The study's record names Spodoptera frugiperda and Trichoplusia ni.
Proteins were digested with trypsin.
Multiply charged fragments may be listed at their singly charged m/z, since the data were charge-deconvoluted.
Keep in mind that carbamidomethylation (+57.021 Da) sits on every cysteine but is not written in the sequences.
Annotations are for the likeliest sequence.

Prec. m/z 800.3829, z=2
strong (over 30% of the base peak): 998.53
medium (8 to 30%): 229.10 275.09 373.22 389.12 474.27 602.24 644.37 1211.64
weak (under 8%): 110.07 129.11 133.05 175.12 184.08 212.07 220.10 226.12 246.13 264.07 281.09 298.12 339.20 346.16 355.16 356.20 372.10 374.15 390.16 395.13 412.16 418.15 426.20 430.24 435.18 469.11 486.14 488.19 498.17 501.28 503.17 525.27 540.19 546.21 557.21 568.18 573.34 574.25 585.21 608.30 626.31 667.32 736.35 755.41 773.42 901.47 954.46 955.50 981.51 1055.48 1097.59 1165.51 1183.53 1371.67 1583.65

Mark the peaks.
internal PQE = 355.16, y3-NH3 = 356.20, b3-NH3 = 372.10, y3 = 373.22, internal CNV = 374.15, b3 = 389.12, internal PQEA = 426.20, y4 = 474.27, b4-NH3 = 486.14, internal NCNV = 488.19, b4 = 503.17, internal PQEAV = 525.27, y5 = 573.34, b5-NH3 = 585.21, b5 = 602.24, internal PQEAVT = 626.31, y6 = 644.37, y7-H2O = 755.41, y7 = 773.42, y8 = 901.47, y9-NH3 = 981.51, y9 = 998.53, y10 = 1097.59, y11 = 1211.64, y12 = 1371.67

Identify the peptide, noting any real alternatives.
NNCNVPQEAVTPTR - 99%

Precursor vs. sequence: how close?
Computed m/z 800.3808, giving +2.6 ppm error.

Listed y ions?
y3, y4, y5, y6, y7, y8, y9, y10, y11 and y12.

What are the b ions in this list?
b3, b4 and b5.

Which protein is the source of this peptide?
Pericentriolar material 1 protein isoform X1 (LOC118263569, A0A9R0EFY6, Spodoptera frugiperda), residues 23 to 36; the same sequence is also encoded elsewhere (other genes: 1).